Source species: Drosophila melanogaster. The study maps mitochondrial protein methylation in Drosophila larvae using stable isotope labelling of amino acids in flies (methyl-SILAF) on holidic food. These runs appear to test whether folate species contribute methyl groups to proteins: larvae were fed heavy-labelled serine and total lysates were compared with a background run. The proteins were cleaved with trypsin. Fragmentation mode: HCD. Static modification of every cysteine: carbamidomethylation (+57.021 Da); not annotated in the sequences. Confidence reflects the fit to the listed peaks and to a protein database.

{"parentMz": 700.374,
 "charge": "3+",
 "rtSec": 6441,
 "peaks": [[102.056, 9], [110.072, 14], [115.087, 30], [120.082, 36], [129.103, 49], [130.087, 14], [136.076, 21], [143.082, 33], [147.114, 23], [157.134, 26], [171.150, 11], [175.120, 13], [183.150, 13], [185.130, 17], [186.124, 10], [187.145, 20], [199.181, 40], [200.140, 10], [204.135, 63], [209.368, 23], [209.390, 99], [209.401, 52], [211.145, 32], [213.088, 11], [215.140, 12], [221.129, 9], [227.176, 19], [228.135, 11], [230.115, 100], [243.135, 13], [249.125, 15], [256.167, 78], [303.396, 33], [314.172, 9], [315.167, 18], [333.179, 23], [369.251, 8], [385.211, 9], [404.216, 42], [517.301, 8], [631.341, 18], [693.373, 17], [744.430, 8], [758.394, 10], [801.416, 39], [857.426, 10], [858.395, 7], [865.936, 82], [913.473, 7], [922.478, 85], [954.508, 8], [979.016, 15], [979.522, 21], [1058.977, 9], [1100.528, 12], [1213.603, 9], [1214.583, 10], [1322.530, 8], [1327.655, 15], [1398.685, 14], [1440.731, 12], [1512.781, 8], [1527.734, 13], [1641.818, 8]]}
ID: AAILESEGVREAEINIAEGK
Probability: 99%
Mods: none; Calculated monoisotopic mass: 2098.0906 Da; Explained intensity: 57%; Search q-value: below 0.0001; From protein: SD03319p (Stoml2, Q8T3K9); Residues: 210-229; Precursor neutral mass: 2098.100 Da; Residues the ladder does not order: S6-E7, G8-E13
Fragment annotation:
102.056 imm. E
115.087 a2
129.103 y1-H2O
130.087 y1-NH3
143.082 b2
147.114 y1
157.134 int AI-CO
185.130 int AI
186.124 y2-H2O
199.181 int IL-CO
200.140 int IN-CO
204.135 y2
215.140 int LE-CO
227.176 int IL
228.135 int IN
243.135 int LE
256.167 b3
314.172 int AEI
315.167 y3-H2O
333.179 y3
369.251 b4
404.216 y4
517.301 y5
631.341 y6
693.373 y13++
744.430 y7
801.416 y15++
857.426 y16-NH3++
865.936 y16++
913.473 y17-H2O++
922.478 y17++
979.016 y18++
979.522 y18++ iso1